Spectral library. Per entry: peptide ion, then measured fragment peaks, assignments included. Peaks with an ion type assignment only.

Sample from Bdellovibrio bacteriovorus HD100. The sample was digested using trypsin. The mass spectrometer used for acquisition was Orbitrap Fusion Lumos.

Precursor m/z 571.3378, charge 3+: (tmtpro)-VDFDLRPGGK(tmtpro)
- 305.214 (18) = intact tag;
- 331.710 (18) = y4^2;
- 404.283 (10) = b1;
- 451.320 (38) = y1;
- 466.303 (100) = y6^2;
- 508.341 (36) = y2;
- 519.308 (17) = b2;
- 565.364 (10) = y3;
- 597.349 (13) = y8^2;
- 662.415 (39) = y4;
- 666.385 (5) = b3;
- 781.404 (64) = b4;
- 1033.556 (6) = b6-NH3
Match probability: 99%

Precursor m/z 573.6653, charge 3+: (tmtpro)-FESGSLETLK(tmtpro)
- 120.080 (23) = imm(F);
- 305.214 (13) = intact tag;
- 451.319 (100) = y1;
- 452.283 (16) = b1;
- 564.402 (30) = y2;
- 581.325 (14) = b2;
- 665.449 (21) = y3;
- 668.357 (12) = b3;
- 725.378 (20) = b4;
- 784.409 (9) = a5;
- 794.397 (26) = b5-H2O;
- 794.487 (6) = y4;
- 812.409 (48) = b5;
- 897.495 (6) = a6;
- 925.494 (9) = b6
Match probability: 99%

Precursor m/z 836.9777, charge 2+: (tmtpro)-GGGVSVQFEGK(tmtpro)
- 305.214 (42) = intact tag;
- 362.235 (18) = b1;
- 419.257 (25) = b2;
- 451.319 (42) = y1;
- 476.277 (29) = b3;
- 508.341 (100) = y2;
- 547.351 (23) = a4;
- 575.347 (71) = b4;
- 637.382 (46) = y3;
- 662.375 (81) = b5;
- 733.449 (13) = a6;
- 743.432 (20) = b6-H2O;
- 761.446 (73) = b6;
- 784.451 (72) = y4;
- 827.969 (33) = precursor-H2O^2;
- 889.504 (94) = b7;
- 894.498 (16) = y5-H2O;
- 912.510 (52) = y5;
- 1011.578 (26) = y6;
- 1036.576 (43) = b8;
- 1098.607 (50) = y7;
- 1165.610 (62) = b9;
- 1222.636 (29) = b10
Match probability: 99%

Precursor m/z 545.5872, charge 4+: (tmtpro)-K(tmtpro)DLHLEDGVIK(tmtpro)
- 110.071 (33) = imm(H);
- 223.155 (2) = internal LH-CO;
- 251.150 (5) = internal LH;
- 305.214 (13) = intact tag;
- 368.233 (32) = b4^3;
- 426.775 (67) = b2^2;
- 451.319 (100) = y1;
- 483.316 (93) = b3^2;
- 487.284 (17) = b7^3;
- 487.618 (25) = b7^3 13C;
- 506.291 (19) = b8^3;
- 551.846 (55) = b4^2;
- 564.403 (50) = y2;
- 608.387 (7) = b5^2;
- 663.472 (3) = y3;
- 720.490 (9) = y4;
- 758.931 (7) = b8^2;
- 835.519 (12) = y5;
- 852.539 (4) = b2;
- 964.560 (6) = y6
Match probability: 99%

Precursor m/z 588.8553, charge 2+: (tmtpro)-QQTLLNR
- 272.135 (44) = y2-NH3;
- 289.160 (14) = y2;
- 305.215 (37) = intact tag;
- 385.220 (25) = y3-NH3;
- 402.247 (24) = y3;
- 433.273 (53) = b1;
- 515.329 (26) = y4;
- 561.332 (35) = b2;
- 579.850 (38) = precursor-H2O^2;
- 580.342 (66) = precursor-NH3^2;
- 616.379 (19) = y5;
- 644.368 (23) = b3-H2O;
- 662.379 (62) = b3;
- 727.412 (18) = y6-NH3;
- 744.439 (47) = y6;
- 775.464 (100) = b4;
- 888.551 (39) = b5
Match probability: 99%

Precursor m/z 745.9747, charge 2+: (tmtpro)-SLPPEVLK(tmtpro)
- 305.214 (25) = intact tag;
- 392.246 (56) = b1;
- 451.320 (70) = y1;
- 477.334 (30) = a2;
- 493.812 (20) = y6^2;
- 505.330 (62) = b2;
- 564.402 (20) = y2;
- 663.474 (18) = y3;
- 828.483 (13) = b5;
- 889.565 (22) = y5;
- 927.544 (10) = b6;
- 986.619 (100) = y6;
- 1040.623 (13) = b7
Match probability: 99%